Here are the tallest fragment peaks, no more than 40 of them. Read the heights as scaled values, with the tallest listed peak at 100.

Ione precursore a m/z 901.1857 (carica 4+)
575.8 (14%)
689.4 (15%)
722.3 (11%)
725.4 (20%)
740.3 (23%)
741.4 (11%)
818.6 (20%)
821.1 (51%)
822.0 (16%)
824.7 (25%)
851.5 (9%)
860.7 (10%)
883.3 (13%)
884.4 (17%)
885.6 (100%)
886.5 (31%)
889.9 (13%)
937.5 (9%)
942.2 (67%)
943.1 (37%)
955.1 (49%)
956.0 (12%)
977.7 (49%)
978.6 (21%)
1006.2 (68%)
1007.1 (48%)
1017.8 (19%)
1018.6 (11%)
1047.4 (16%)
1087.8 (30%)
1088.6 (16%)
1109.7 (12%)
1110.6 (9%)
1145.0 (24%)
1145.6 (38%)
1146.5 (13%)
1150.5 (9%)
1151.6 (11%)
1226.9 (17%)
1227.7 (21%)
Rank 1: FQTYSLPELAYDYGALEPYISGEIMELHHSK
How sure: high
Modifications: none | Precursor mass error: +0.4 ppm | Intensity explained: 54% | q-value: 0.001 | Source protein: Superoxide dismutase (KP509_21G003000, A0A8T2S8Y7) | Measured neutral mass: 3600.714 Da | Termini: one end was not made by the enzyme | Stretches of unproven order: F1-Q2, T3-L6, P7-A10, P18-K31
Peaks accounted for:
m/z 722.3: b6-H2O
m/z 740.3: b6
m/z 741.4: b6 M+1
m/z 821.1: y14++
m/z 851.5: b15-H2O++
m/z 860.7: b15++
m/z 885.6: y15++
m/z 942.2: y16++
m/z 955.1: y25+++
m/z 977.7: y17++
m/z 1006.2: y18++
m/z 1087.8: y19++
m/z 1109.7: y29+++
m/z 1145.0: y20++
m/z 1150.5: b10
m/z 1226.9: y21++

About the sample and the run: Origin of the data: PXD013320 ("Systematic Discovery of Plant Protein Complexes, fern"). The specimen is from Ceratopteris richardii. Experimental condition: run type: fraction series; material: frond extract; extract: native extract, size exclusion chromatography. The peptides result from digestion with trypsin. The measurements were made on Orbitrap Fusion. Fragment tolerance: 0.5 m/z.